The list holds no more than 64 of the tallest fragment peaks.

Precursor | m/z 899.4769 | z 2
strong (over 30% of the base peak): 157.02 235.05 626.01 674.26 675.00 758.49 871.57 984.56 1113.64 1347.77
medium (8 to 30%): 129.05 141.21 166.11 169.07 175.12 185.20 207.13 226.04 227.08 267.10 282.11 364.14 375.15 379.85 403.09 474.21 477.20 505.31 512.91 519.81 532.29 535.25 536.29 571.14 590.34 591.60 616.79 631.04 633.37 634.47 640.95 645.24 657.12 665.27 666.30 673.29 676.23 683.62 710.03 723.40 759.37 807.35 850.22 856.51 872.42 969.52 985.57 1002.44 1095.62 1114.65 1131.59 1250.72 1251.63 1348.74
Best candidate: AIPAPHEILTS(+79.97)NVVTR, probability 65%; alternatively AIPAPHEILT(+79.97)SNVVTR, probability 30%
The site of the modification is ambiguous.
Source protein: Serine/threonine-protein kinase KIN28 (KIN28, P06242)
Ions assigned under the best match: 175.12 [y1], 375.15 [y3], 474.21 [y4], 856.51 [y7], 969.52 [y8], 675.00 [y11(2+)], 723.40 [y12(2+)], 807.35 [y14(2+)], 185.20 [b2], 282.11 [b3], 871.57 [y8-98], 984.56 [y9-98], 1113.64 [y10-98], 1250.72 [y11-98], 626.01 [y11-98(2+)], 1347.77 [y12-98], 710.03 [y13-98(2+)], 157.02 [a2 or y1-18], 758.49 [y7-98 or y14-98(2+)], 872.42 [y8-98 iso1], 985.57 [y9-98 iso1], 1114.65 [y10-98 iso1], 1251.63 [y11-98 iso1]

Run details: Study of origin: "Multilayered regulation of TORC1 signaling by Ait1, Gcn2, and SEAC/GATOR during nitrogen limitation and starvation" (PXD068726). This one is from Saccharomyces cerevisiae. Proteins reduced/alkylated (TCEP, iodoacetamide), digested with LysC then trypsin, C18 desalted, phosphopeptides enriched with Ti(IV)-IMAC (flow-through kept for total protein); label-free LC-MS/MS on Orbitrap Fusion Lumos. The peptides result from digestion with trypsin. Which instrument? Orbitrap Fusion Lumos. Fragment masses are of low resolution, good to about 0.5 m/z.